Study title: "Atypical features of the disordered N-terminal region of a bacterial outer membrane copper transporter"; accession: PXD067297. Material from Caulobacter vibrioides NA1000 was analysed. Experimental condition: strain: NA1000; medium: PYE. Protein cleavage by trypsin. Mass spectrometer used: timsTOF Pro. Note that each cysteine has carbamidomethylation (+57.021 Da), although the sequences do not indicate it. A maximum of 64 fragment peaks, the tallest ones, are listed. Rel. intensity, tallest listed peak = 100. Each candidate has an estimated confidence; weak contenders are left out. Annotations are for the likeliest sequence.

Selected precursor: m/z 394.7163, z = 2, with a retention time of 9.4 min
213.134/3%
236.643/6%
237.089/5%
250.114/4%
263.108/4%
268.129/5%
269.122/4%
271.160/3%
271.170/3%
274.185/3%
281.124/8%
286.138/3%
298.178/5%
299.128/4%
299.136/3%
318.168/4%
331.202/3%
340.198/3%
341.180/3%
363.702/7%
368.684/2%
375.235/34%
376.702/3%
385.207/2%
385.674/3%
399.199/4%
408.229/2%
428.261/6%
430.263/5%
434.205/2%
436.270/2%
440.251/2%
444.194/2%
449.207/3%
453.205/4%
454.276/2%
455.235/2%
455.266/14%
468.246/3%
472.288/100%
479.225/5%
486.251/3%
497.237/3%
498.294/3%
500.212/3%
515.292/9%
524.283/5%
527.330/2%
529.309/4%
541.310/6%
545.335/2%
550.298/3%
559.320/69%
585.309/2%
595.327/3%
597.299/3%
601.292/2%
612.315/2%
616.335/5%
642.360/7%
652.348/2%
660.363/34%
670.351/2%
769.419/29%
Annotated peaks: int. TSP-18 = 268.129 | y(5)-18(2+) = 271.160 | y(2) = 274.185 | int. TSP = 286.138 | int. PTV = 298.178 | b(3)-18 = 299.136 | y(3) = 375.235 | int. SPTV = 385.207 | y(4)-18 = 454.276 | y(4)-17 = 455.266 | y(4) = 472.288 | b(5)-18 = 497.237 | y(5)-18 = 541.310 | y(5) = 559.320 | y(6)-18 = 642.360 | y(6) = 660.363
Putative peptide: QTSPTVR (almost certain, 99%)
Mods: none
Calculated mass: 787.4188 Da
Intensity explained: 60%
Species: Caulobacter vibrioides
Precursor neutral mass: 787.418 Da